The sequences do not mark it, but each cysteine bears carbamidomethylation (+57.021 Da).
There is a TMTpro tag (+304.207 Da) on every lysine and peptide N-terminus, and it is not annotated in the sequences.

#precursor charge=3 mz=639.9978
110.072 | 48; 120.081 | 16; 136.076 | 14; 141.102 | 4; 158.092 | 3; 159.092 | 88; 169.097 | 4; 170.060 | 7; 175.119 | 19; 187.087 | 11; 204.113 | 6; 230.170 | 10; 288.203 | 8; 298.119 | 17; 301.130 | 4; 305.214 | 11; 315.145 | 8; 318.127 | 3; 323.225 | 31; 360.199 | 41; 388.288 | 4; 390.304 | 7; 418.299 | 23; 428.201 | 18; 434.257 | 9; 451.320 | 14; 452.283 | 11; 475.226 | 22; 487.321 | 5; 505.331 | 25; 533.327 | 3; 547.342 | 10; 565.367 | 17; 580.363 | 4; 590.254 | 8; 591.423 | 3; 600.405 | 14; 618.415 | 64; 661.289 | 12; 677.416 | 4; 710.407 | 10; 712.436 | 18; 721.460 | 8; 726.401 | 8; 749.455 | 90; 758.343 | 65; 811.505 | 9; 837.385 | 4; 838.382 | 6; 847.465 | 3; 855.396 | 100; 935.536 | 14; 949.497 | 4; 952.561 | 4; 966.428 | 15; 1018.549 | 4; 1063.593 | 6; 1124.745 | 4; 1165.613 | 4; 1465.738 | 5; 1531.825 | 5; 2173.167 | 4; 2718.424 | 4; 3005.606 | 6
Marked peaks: 175.119 -> y1 +R, 360.199 -> y4 +GGA, 475.226 -> y5 +D, 590.254 -> y6 +D, 661.289 -> y7 +A, 758.343 -> y8 +P, 855.396 -> y9 +P, 428.201 -> y9++, 418.299 -> b1 +I, 505.331 -> b2 +S, 618.415 -> b3 +L, 749.455 -> b4 +M, 935.536 -> b5 +W, 1063.593 -> b6 +Q, 158.092 -> y1-NH3, 837.385 -> y9-H2O, 966.428 -> y10-NH3, 487.321 -> b2-H2O, 600.405 -> b3-H2O, 390.304 -> a1, 721.460 -> a4, 141.102 -> int. PA-CO, 169.097 -> int. PA, 315.145 -> int. WQ, 318.127 -> int. MW, 159.092 -> immonium W, 305.214 -> tag ion
Possible sequences:
#1 ISLMWQPPADDGGAR | confident
Chemical formula: C78[13C]7H133N21[15N]2O25S
Monoisotopic mass: 1916.9739 Da
Share of listed intensity explained: 66%
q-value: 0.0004
Protein match: Titin (TTN, A0A9F5I8Y1)
Location: 26275-26289
Species: Python bivittatus

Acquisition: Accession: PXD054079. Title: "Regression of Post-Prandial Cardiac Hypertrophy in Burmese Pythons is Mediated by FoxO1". This one is from Python bivittatus. Sample details: material: heart ventricle tissue; mixed: pooled feeding timepoints (TMT multiplex). Proteins were proteolysed with trypsin. The measurements were made on Q Exactive HF-X. Fragment peaks have been charge-reduced to 1+ wherever their charge could be determined.